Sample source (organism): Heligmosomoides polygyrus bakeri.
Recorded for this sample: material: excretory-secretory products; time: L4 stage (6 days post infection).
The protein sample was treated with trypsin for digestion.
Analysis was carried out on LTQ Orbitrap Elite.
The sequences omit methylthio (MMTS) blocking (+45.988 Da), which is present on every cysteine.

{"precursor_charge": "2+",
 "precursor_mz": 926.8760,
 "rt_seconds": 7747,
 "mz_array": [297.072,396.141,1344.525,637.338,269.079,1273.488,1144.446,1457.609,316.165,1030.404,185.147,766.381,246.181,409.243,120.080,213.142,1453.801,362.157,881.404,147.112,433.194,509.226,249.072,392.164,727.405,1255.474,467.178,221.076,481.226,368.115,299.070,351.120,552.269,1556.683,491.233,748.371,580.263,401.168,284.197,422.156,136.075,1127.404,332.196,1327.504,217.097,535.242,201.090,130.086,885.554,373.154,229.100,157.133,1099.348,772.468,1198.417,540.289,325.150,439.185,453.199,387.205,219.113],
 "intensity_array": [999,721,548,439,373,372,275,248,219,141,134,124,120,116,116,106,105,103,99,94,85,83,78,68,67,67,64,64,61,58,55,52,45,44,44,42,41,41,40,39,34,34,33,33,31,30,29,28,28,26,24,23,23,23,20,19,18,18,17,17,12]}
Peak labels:
| m/z | ion |
|---|---|
| 120.080 | immonium F |
| 130.086 | y1-NH3 |
| 136.075 | immonium Y |
| 147.112 | y1 |
| 221.076 | int CV-CO |
| 229.100 | int PM |
| 246.181 | y2 |
| 249.072 | int CV |
| 269.079 | a2 |
| 284.197 | int VLA |
| 297.072 | b2 |
| 362.157 | int CVL |
| 392.164 | int PMY |
| 396.141 | b3 |
| 409.243 | y3 |
| 433.194 | int CVLA |
| 491.233 | int PMYV |
| 509.226 | b4 |
| 540.289 | y4 |
| 552.269 | a5 |
| 580.263 | b5 |
| 637.338 | y5 |
| 748.371 | y6-H2O |
| 766.381 | y6 |
| 881.404 | y7 |
| 1030.404 | y8 |
| 1144.446 | y9 |
| 1255.474 | y10-H2O |
| 1273.488 | y10 |
| 1327.504 | y11-NH3 |
| 1344.525 | y11 |
| 1457.609 | y12 |
| 1556.683 | y13 |
Proposed peptide: FCVLAENCDEPMYVK
Confidence: near certain
Alternative assignments: nothing close
Modified residues: only the fixed ones
Calculated mass: 1851.7374 Da
Precursor mass error: +0.0 ppm
Matched intensity: 81%
Bonds covered: 13 of 14
From protein: 40S ribosomal protein S12 (HPBE_LOCUS12726, A0A183FWC6)
Taxon: Heligmosomoides polygyrus